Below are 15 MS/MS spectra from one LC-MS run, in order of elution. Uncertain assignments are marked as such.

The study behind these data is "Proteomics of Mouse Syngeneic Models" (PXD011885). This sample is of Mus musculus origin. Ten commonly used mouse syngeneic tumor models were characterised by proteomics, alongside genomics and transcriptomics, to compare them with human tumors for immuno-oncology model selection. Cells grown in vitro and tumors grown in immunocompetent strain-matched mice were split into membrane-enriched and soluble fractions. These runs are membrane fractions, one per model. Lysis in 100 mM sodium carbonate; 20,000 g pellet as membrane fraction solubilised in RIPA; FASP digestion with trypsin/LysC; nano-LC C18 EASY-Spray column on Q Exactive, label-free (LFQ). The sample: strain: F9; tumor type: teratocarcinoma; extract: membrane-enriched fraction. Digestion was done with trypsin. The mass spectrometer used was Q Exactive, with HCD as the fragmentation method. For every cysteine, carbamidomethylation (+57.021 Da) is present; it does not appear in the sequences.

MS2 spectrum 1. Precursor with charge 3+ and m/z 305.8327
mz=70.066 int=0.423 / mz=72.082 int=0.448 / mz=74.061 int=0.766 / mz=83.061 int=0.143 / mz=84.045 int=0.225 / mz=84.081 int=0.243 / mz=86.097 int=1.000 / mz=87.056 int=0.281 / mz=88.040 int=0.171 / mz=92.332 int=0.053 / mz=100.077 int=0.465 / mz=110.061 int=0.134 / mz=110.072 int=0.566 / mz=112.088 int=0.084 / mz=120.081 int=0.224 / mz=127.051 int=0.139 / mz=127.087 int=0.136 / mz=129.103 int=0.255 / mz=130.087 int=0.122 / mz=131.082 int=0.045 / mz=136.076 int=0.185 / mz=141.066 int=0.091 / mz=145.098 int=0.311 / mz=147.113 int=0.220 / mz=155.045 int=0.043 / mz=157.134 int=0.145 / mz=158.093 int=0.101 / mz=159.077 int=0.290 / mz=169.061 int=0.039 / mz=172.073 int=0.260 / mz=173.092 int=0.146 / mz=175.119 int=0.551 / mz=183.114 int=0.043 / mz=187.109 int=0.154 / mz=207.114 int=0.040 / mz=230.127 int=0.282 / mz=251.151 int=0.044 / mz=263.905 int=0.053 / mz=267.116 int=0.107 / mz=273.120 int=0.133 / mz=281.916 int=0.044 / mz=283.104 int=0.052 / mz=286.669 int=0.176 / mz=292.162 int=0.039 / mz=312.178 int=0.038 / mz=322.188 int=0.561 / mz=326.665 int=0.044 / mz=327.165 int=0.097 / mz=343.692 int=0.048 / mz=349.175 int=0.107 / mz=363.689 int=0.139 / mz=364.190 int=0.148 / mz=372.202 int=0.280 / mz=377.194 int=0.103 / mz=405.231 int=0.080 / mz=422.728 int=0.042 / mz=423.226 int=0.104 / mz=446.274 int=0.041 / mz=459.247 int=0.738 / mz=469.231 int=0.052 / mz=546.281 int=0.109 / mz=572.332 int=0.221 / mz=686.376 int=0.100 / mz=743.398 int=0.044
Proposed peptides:
#1 ATGNLHFR, 0.99
Matched intensity: 60%; Organism: Mus musculus
Fragment annotation: L/I immonium at 86.097, T immonium at 74.061, y3 at 459.247, H immonium at 110.072, y2 at 322.188, y1 at 175.119, a2 at 145.098, int. TG at 159.077, y3^2 at 230.127, N immonium at 87.056, y6^2 at 372.202, int. GN at 172.073, F immonium at 120.081, y4 at 572.332, y4^2 at 286.669, b2 at 173.092, y6-17^2 at 363.689, int. TGN at 273.120, y1-17 at 158.093, y5 at 686.376, int. TG-18 at 141.066, R-17 immonium at 112.088, y5^2 at 343.692, int. TG-28 at 131.082, y6 at 743.398, int. LH at 251.151, y7^2 at 422.728

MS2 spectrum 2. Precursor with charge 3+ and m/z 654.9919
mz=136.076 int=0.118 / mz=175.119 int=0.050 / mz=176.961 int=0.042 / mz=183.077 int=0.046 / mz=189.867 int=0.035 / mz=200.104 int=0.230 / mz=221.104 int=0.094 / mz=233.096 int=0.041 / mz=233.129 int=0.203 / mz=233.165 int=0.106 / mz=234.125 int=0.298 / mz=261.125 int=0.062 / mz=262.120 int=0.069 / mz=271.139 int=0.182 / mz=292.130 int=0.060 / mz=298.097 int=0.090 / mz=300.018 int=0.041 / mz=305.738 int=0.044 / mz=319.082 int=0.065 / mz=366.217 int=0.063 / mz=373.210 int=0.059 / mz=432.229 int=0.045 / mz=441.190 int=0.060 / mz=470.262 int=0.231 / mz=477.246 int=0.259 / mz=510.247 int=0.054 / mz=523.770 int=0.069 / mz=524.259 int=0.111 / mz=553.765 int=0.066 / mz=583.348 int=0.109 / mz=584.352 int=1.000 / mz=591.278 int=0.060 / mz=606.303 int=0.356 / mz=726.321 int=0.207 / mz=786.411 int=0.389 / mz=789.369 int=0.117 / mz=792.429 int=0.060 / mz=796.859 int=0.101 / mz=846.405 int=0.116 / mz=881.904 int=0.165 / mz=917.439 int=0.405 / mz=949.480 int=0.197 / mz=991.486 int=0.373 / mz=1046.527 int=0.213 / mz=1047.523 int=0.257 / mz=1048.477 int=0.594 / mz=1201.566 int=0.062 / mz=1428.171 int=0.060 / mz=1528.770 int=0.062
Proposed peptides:
#1 MTAHPPPGQPYSDPALQR, 0.90
Matched intensity: 41%; Organism: Mus musculus
Fragment annotation: y5 at 584.352, b9 at 917.439, y7 at 786.411, int. PPPGQ at 477.246, y9 iso1 at 1047.523, y9 at 1046.527, y8 at 949.480, Y immonium at 136.076, b8 at 789.369, y9^2 at 523.770, b4 at 441.190, y1 at 175.119, b2 at 233.096

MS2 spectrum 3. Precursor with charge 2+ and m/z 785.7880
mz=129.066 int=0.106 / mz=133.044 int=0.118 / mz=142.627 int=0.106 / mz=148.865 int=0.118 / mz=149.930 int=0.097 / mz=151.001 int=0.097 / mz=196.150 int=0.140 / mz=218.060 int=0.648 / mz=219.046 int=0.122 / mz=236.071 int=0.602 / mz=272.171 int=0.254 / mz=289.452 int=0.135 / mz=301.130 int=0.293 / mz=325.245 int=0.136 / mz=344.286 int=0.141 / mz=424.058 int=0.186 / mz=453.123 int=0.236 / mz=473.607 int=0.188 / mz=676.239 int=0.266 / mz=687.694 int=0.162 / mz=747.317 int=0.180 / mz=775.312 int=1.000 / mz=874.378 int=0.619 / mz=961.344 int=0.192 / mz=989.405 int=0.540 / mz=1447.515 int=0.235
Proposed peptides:
#1 HYEDMVVDECGCG, 0.99
Matched intensity: 65%; Organism: Mus musculus
Fragment annotation: b6 at 775.312, y2-18 at 218.060, b7 at 874.378, y2 at 236.071, b8 at 989.405, b2 at 301.130, b5 at 676.239, y4 at 453.123, a6 at 747.317, C(cam) immonium at 133.044

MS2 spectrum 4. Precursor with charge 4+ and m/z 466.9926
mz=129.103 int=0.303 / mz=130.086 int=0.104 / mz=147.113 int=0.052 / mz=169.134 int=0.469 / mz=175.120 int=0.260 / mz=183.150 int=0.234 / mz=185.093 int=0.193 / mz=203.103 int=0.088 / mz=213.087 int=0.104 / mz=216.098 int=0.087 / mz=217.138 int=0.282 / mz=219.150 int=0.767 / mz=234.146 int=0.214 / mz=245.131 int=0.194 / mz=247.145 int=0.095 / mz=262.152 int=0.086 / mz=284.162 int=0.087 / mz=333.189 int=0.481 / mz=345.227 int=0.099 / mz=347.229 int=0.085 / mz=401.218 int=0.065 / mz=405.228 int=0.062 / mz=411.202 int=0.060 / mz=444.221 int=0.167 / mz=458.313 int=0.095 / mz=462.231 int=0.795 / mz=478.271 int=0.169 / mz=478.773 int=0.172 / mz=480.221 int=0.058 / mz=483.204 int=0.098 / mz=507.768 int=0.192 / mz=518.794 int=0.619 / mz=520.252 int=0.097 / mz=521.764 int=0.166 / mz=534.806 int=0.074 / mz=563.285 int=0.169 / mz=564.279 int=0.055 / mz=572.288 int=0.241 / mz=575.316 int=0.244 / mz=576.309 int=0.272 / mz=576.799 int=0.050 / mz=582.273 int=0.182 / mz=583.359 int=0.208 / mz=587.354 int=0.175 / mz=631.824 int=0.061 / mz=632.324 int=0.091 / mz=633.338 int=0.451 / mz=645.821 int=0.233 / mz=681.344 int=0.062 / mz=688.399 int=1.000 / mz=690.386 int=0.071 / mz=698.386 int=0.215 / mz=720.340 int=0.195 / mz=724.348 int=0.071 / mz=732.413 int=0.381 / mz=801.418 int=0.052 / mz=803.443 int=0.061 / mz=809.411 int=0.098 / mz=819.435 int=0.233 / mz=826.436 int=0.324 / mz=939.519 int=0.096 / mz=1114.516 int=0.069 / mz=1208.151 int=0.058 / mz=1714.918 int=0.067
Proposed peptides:
#1 KDLDADREVTFLEASR, 0.90
Matched intensity: 23%; Organism: Mus musculus
Fragment annotation: y4 at 462.231, y3 at 333.189, y1 at 175.120, y5 at 575.316, b10^2 at 572.288, b11^2 at 645.821, b10-18^2 at 563.285, y4-18 at 444.221, b9^2 at 521.764, y2 at 262.152, b15^3 at 564.279

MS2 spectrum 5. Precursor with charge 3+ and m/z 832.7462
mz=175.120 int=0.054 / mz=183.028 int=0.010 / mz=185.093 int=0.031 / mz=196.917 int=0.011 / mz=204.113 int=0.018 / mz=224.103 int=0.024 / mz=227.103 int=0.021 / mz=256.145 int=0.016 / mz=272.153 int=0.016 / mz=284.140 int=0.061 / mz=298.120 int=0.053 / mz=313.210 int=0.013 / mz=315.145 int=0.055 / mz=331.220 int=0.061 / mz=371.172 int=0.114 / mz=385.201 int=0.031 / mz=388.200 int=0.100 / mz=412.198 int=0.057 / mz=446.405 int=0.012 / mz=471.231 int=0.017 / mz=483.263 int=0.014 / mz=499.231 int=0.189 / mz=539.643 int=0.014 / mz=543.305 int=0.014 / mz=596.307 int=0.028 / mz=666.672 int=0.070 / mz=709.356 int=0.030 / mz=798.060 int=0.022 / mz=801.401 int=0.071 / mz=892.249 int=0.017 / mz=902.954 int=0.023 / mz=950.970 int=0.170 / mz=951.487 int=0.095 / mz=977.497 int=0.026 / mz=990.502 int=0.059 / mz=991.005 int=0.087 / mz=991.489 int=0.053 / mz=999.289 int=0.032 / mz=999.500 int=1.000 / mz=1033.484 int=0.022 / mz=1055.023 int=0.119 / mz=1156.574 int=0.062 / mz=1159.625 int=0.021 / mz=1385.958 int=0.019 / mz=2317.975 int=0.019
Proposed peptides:
#1 SPWQPPTTPSPEPEPVPEPDRR, 0.99
Matched intensity: 78%; Organism: Mus musculus
Fragment annotation: y18^2 at 999.500, b4 at 499.231, y17^2 at 950.970, y19-17^2 at 1055.023, b3 at 371.172, y18-18^2 iso1 at 991.005, y14^2 at 801.401, y20^2 at 1156.574, y2 at 331.220, int. PW at 284.140, y18-18^2 at 990.502, int. PWQ at 412.198, int. WQ at 315.145, y1 at 175.120, y6^2 at 385.201, b2 at 185.093, y12^2 at 709.356, y10^2 at 596.307, int. PE at 227.103, y4^2 at 272.153, int. PW-28 at 256.145, y4 at 543.305, y8^2 at 483.263, y2-18 at 313.210

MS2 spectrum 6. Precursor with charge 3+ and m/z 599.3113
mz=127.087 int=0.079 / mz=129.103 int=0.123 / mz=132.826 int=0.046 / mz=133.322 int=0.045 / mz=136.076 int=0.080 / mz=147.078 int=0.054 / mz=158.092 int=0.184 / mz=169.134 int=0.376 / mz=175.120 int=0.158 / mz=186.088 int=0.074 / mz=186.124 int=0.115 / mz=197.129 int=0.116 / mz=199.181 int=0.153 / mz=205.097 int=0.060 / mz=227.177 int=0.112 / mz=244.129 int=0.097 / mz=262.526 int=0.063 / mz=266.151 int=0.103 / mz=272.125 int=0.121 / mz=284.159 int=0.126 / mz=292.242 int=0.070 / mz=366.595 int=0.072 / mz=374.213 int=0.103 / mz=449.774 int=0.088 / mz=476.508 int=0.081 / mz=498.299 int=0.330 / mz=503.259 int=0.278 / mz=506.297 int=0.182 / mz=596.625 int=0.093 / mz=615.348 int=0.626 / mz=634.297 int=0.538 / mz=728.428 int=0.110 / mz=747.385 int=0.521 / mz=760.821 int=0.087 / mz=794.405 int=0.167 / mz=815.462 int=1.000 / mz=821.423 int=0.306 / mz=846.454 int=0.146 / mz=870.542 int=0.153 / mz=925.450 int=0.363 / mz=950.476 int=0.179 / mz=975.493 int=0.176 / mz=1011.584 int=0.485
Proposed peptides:
#1 GPDGRPLQEVIMEQAR, 0.90
Matched intensity: 32%; Organism: Mus musculus
Fragment annotation: y5 at 634.297, y6 at 747.385, b8 at 821.423, y4 at 503.259, y1-17 at 158.092, b9 at 950.476, y8 at 975.493, y1 at 175.120, y7 at 846.454, y3 at 374.213, a2 at 127.087

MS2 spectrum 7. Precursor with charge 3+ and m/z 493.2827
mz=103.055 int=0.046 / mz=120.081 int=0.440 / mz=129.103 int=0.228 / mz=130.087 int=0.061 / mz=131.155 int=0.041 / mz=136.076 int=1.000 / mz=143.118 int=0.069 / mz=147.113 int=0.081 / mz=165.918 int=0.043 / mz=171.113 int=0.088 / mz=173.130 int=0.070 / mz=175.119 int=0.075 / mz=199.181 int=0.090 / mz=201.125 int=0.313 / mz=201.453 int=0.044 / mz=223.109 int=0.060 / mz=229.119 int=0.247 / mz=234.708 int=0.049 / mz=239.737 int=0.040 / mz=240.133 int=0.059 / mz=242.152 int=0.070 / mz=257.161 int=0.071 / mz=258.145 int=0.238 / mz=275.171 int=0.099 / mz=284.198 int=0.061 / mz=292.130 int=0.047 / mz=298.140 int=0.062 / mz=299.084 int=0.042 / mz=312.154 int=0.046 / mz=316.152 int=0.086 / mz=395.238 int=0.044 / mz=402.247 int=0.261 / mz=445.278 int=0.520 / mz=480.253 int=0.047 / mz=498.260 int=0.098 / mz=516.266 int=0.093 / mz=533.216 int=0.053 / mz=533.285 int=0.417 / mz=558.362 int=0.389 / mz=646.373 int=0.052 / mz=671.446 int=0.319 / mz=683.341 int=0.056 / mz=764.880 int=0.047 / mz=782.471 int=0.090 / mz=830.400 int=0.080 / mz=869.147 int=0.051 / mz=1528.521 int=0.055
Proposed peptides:
#1 VESLSYQLLGLQK, 0.99
Matched intensity: 65%; Organism: Mus musculus
Fragment annotation: Y immonium at 136.076, y4 at 445.278, y5 at 558.362, y6 at 671.446, a2 at 201.125, b2 at 229.119, y2-17 at 258.145, y1-18 at 129.103, y2 at 275.171, b5-18 at 498.260, b5 at 516.266, y7-17 at 782.471, int. LG at 171.113, b3 at 316.152, y1 at 147.113, y2-18 at 257.161, int. QL at 242.152, int. LG-28 at 143.118, b3-18 at 298.140, int. LLG at 284.198, y1-17 at 130.087, int. YQ at 292.130

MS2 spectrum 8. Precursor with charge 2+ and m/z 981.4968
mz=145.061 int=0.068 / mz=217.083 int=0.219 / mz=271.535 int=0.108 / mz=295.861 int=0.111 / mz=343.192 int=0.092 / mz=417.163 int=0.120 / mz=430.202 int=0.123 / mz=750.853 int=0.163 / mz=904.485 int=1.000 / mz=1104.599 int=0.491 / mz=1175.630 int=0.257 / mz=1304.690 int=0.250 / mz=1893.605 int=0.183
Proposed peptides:
#1 SEAELQEASLPSEIVTMK, 0.90
Matched intensity: 73%; Organism: Mus musculus
Fragment annotation: y8 at 904.485, y10 at 1104.599, y11 at 1175.630, y12 at 1304.690, b2 at 217.083, b4 at 417.163

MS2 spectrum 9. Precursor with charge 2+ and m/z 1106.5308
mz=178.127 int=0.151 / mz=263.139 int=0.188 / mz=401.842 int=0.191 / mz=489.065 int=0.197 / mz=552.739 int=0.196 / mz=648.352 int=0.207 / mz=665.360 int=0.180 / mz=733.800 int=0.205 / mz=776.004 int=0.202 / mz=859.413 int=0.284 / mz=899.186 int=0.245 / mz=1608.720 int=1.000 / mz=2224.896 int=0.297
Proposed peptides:
#1 VYVIEPSSMEFAPCQVEAR, 0.60
#2 none of these, 0.40
Fragment annotation: y14 at 1608.720, y7 at 859.413, b2 at 263.139

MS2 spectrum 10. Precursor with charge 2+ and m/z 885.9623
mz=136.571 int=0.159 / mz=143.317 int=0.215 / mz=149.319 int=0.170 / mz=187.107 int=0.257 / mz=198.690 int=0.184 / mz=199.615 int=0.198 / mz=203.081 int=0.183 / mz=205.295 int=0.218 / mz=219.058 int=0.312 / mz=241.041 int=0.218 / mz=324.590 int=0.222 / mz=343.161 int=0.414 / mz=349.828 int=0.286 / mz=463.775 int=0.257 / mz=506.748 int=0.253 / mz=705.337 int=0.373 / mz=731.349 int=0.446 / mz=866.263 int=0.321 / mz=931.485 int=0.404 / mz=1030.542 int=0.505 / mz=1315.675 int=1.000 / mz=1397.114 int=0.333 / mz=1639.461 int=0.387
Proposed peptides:
#1 VQDLEAAQALAQSDRR, 0.60
#2 none of these, 0.40
Fragment annotation: y12 at 1315.675, b3 at 343.161

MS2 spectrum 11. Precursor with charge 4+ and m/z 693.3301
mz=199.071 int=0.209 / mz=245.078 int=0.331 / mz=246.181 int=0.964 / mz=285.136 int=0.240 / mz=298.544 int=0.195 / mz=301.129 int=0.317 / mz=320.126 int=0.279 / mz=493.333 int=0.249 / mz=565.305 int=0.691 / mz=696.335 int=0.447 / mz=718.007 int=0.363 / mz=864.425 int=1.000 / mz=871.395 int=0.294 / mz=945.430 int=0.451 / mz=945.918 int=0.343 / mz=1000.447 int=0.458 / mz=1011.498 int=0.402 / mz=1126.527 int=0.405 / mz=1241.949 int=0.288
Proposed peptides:
#1 EDVLYHFNLSTSTHDFPAMFGDVK, 0.90
Matched intensity: 79%; Organism: Mus musculus
Fragment annotation: y8 at 864.425, y2 at 246.181, y5 at 565.305, b8-18 at 1000.447, b16-17^2 at 945.430, y6 at 696.335, y10 at 1126.527, y9 at 1011.498, b2 at 245.078, int. YH at 301.129, b15-18^2 at 871.395, int. FGD at 320.126, int. HF at 285.136

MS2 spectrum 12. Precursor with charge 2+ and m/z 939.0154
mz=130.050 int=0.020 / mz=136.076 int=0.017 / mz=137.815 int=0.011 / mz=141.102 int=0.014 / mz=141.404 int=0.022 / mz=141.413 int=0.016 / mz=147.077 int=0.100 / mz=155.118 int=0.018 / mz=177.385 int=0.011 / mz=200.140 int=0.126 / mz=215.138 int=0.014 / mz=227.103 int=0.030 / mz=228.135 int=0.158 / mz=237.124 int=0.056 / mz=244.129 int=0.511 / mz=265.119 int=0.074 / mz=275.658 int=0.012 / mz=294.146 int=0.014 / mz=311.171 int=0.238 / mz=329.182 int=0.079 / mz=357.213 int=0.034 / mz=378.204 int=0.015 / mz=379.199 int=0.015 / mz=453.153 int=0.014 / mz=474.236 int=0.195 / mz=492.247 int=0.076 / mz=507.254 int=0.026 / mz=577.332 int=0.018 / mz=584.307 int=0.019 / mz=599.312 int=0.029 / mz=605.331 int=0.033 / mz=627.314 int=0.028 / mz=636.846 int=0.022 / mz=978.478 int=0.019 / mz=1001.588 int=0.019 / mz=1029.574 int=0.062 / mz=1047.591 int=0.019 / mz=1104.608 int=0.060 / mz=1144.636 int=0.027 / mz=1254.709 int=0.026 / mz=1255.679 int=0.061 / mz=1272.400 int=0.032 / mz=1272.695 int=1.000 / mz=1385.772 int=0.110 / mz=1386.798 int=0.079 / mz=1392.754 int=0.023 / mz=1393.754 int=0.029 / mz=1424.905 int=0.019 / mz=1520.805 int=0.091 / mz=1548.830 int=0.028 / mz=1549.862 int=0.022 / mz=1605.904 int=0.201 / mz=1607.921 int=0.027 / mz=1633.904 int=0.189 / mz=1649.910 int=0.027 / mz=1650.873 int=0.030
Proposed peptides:
#1 LTYNIETELSGPKRGAK, 0.90
Matched intensity: 40%; Organism: Mus musculus
Fragment annotation: y12 at 1272.695, b4-18 at 474.236, y2-18 at 200.140, y13 at 1385.772, b4 at 492.247, y12-17 at 1255.679, b5 at 605.331, y12^2 at 636.846, a5 at 577.332, Y immonium at 136.076, b3 at 378.204, b2 at 215.138

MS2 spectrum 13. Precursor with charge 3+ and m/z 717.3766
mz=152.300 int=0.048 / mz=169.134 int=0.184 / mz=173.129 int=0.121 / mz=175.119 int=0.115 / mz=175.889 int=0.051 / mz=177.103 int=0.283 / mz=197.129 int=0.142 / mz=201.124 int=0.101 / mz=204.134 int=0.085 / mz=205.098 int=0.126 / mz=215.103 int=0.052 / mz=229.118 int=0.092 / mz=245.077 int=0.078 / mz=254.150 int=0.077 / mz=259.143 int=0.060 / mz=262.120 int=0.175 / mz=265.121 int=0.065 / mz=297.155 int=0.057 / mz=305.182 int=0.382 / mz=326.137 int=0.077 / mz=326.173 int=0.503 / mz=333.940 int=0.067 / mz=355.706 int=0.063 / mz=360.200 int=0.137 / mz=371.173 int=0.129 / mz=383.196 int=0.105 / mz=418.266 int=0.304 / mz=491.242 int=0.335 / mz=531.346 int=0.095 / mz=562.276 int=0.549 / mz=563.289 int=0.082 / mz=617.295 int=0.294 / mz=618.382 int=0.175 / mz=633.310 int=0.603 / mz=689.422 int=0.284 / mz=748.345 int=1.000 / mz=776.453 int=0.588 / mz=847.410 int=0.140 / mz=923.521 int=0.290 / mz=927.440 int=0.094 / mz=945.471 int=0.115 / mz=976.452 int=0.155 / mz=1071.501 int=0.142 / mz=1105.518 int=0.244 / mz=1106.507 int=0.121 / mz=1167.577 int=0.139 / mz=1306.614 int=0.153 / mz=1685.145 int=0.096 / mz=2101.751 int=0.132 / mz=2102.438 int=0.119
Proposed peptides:
#1 GVPVEPGFSIDEFSASILTGK, 0.99
Matched intensity: 34%; Organism: Mus musculus
Fragment annotation: y8 at 776.453, int. PVE at 326.173, y3 at 305.182, y4 at 418.266, int. PGFSID at 617.295, y9 at 923.521, y7 at 689.422, y6 at 618.382, int. VEPG at 383.196, y4-17^2 at 201.124, y5 at 531.346, y2 at 204.134, b3 at 254.150

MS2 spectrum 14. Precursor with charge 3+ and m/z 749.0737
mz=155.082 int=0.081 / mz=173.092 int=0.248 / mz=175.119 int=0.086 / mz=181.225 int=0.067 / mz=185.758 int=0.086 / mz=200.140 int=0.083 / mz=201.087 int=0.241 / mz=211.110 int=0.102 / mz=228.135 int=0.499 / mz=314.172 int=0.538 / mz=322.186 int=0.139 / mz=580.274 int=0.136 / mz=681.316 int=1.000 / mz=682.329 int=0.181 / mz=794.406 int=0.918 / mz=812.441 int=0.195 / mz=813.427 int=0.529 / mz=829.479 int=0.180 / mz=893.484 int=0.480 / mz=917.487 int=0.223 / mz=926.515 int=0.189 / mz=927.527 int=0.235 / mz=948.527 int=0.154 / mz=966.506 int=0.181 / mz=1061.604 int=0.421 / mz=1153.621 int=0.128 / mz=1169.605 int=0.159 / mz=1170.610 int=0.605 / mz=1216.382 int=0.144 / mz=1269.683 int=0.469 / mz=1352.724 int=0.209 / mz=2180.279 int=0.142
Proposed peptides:
#1 AEIVLLDHGLYQVLTEEFR, 0.99
Matched intensity: 59%; Organism: Mus musculus
Fragment annotation: y5 at 681.316, y6 at 794.406, b3 at 314.172, int. QV at 228.135, y7 at 893.484, b10 at 1061.604, a2 at 173.092, b2 at 201.087, b12 at 1352.724, y16^2 at 966.506, b9 at 948.527, y2 at 322.186, y4 at 580.274, y1 at 175.119, int. QV-28 at 200.140

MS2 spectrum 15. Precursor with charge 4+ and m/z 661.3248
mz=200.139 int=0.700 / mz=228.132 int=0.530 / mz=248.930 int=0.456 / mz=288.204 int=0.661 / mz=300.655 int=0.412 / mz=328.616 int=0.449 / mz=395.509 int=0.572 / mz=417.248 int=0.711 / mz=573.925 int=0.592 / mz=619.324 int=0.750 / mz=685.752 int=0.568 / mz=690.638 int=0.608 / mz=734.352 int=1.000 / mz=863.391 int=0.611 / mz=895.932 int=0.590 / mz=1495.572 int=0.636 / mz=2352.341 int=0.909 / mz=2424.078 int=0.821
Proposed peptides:
#1 NLSFNITEDELKEVFEDAMEIR, 0.90
Matched intensity: 43%; Organism: Mus musculus
Fragment annotation: y6 at 734.352, y5 at 619.324, y3 at 417.248, a2 at 200.139, y2 at 288.204, y7 at 863.391, b2 at 228.132